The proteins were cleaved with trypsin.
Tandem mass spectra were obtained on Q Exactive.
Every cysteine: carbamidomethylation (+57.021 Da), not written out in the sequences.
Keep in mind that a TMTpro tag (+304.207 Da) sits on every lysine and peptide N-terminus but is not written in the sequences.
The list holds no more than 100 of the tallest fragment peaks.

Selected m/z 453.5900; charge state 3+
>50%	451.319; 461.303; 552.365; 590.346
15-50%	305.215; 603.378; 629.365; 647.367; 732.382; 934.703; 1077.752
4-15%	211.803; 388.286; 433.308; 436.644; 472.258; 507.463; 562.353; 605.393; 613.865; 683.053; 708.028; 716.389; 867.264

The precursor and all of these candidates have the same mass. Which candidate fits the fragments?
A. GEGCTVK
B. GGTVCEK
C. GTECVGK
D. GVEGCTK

It is D, GVEGCTK. Matches among the b and y ions: 1 for A, 1 for B, 1 for C and 5 for D.

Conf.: almost certain
Marked peaks: {"461.30": "b2", "451.32": "y1", "552.37": "y2", "590.35": "b3", "647.37": "b4", "305.22": "whole tag", "433.31": "a2", "562.35": "a3"}